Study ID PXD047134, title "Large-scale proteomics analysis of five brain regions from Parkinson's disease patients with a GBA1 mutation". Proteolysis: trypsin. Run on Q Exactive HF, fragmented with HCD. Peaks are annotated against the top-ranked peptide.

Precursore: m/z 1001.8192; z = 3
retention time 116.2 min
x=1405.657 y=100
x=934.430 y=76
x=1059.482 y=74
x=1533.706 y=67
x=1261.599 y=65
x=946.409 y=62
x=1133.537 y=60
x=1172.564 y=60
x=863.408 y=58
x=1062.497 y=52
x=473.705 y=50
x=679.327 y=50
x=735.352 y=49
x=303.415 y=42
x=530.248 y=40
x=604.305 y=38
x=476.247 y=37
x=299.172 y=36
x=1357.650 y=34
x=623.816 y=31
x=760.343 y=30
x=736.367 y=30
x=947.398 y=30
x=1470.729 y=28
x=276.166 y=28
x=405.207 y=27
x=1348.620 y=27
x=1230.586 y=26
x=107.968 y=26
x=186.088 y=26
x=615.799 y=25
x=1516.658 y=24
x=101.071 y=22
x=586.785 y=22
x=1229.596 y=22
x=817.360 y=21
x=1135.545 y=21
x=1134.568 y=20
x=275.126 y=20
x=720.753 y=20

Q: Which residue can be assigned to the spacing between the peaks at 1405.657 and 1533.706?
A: The spacing comes out at 128.049. That corresponds to glutamine (Q), residue mass 128.059.

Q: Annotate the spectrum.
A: 276.166: y_2 +TR, 405.207: y_3 +E, 476.247: y_4 +A, 604.305: y_5 +Q, 735.352: y_6 +M, 863.408: y_7 +Q, 934.430: y_8 +A, 1062.497: y_9 +Q, 1133.537: y_10 +A, 1261.599: y_12 +GA, 1348.620: y_13 +S, 1405.657: y_14 +G, 1533.706: y_15 +Q, 275.126: b_2 +HH, 760.343: b_6, 817.360: b_7 +G, 946.409: b_8 +E, 473.705: b_8^2+, 1059.482: b_9 +L, 530.248: b_9^2+, 1172.564: b_10 +L, 586.785: b_10^2+, 1229.596: b_11 +G, 1357.650: b_12 +Q, 679.327: b_12^2+, 1470.729: b_13 +I, 1516.658: y_15-NH3, 186.088: int. GQ, 299.172: int. LGQ, 101.071: imm Q

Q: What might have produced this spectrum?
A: HHQEEVGELLGQIQGSGAAQAQMQAETR
Certainty: 99%
Next best: none found